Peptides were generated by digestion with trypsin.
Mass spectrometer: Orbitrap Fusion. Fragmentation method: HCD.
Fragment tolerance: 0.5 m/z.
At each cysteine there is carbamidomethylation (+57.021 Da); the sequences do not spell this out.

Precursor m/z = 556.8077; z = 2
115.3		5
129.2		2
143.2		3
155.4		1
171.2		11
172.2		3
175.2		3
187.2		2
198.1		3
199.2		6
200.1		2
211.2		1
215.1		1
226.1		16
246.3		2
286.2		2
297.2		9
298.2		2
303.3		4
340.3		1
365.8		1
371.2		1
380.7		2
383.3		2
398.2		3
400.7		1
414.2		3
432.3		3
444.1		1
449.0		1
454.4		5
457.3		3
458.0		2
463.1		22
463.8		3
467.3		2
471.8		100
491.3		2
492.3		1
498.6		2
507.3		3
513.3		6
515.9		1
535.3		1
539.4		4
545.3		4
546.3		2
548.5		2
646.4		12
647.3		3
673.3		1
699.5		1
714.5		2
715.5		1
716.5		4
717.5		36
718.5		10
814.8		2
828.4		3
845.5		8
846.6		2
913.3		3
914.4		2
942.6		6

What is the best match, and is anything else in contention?
- VAPQATLEGAR, probability 99%

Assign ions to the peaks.
471.8 y9++ | 717.5 y7+ | 463.1 y9-H2O++ | 646.4 y6+ | 171.2 b2+ | 718.5 y7+ isotope | 845.5 y8+ | 942.6 y9+ | 545.3 y5+ | 303.3 y3+ | 143.2 a2+ | 507.3 y10++ | 647.3 y6+ isotope | 175.2 y1+ | 432.3 y4+ | 546.3 y5+ isotope | 846.6 y8+ isotope

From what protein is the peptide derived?
Putative inositol monophosphatase family protein (TK0001_5316, A0A2N9AX37), residues 172 to 182 (not unique: other genes encoding it, 2).